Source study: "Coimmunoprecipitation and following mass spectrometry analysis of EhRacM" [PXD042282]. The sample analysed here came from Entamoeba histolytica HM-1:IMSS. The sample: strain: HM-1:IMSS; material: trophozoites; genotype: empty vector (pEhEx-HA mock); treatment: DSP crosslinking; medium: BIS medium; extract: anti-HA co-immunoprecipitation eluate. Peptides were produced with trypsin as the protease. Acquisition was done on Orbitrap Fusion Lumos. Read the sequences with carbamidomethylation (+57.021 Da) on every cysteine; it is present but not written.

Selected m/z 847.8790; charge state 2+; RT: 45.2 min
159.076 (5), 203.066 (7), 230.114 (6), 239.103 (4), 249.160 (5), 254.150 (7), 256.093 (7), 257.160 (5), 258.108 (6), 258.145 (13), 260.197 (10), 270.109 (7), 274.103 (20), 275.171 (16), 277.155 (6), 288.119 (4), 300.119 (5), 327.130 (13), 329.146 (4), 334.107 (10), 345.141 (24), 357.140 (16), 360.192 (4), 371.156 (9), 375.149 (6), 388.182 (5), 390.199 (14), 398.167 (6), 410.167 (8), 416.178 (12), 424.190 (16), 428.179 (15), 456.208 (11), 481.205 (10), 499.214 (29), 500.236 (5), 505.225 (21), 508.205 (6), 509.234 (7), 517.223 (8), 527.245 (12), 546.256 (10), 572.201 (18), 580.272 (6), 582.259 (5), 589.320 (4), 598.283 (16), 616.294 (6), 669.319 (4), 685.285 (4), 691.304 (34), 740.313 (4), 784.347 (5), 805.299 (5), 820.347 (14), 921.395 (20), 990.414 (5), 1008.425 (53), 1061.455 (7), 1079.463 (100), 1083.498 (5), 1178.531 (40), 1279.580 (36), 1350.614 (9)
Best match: AASDATVASTEWDDQK
Est. probability: 0.99
Alternatives: none
Modifications: none
Molecular formula: C70H107N19O30
Error: +0.2 ppm
Explained intensity: 70%
Backbone bonds with an ion: 12 of 15
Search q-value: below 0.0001
Protein: Small ribosomal subunit protein uS2 (EHI_081410, C4M5A0)
Residues the ladder does not order: A1-S3, Q15-K16
What each peak is:
| m/z | ion |
|---|---|
| 159.076 | int AS |
| 203.066 | int SD |
| 230.114 | b(3) |
| 256.093 | int ASD-H2O |
| 257.160 | y(2)-H2O |
| 258.145 | y(2)-NH3 |
| 270.109 | int DAT-H2O |
| 274.103 | int ASD |
| 275.171 | y(2) |
| 288.119 | int DAT |
| 327.130 | b(4)-H2O |
| 345.141 | b(4) |
| 375.149 | int SDAT |
| 388.182 | a(5) |
| 390.199 | y(3) |
| 398.167 | b(5)-H2O |
| 416.178 | b(5) |
| 499.214 | b(6)-H2O |
| 505.225 | y(4) |
| 517.223 | b(6) |
| 598.283 | b(7)-H2O |
| 616.294 | b(7) |
| 669.319 | b(8)-H2O |
| 691.304 | y(5) |
| 820.347 | y(6) |
| 921.395 | y(7) |
| 990.414 | y(8)-H2O |
| 1008.425 | y(8) |
| 1061.455 | y(9)-H2O |
| 1079.463 | y(9) |
| 1178.531 | y(10) |
| 1279.580 | y(11) |
| 1350.614 | y(12) |